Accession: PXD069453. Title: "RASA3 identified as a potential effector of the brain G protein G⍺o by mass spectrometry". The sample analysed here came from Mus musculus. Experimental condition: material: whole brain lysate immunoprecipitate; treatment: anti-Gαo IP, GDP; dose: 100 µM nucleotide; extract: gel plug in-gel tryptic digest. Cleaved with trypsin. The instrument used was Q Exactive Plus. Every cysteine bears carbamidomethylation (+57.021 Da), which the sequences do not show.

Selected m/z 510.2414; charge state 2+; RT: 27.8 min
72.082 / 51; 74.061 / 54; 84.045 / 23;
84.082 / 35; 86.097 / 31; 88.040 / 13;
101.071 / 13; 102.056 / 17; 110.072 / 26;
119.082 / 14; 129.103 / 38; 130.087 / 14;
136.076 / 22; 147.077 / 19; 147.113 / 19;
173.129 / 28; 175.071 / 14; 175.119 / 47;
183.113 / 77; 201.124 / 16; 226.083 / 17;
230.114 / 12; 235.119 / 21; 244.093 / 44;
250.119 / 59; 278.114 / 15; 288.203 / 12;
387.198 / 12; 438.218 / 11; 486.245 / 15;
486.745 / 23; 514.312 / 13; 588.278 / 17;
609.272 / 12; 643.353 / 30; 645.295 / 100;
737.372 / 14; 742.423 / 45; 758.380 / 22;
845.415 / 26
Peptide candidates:
  SSSLGNSPDR: 99%
Modifications: none
Calculated mass: 1018.4680 Da
Mass error: +0.3 ppm
Explained intensity: 32%
Bonds covered: 6 of 9
Species: Mus musculus
Peak labels: y6+ = 645.295, y1+ = 175.119, b3-H2O+ = 244.093, L/I immonium = 86.097, y8+ = 845.415, y7+ = 758.380, a2+ = 147.077, y5+ = 588.278, b2+ = 175.071, D immonium = 88.040, y3+ = 387.198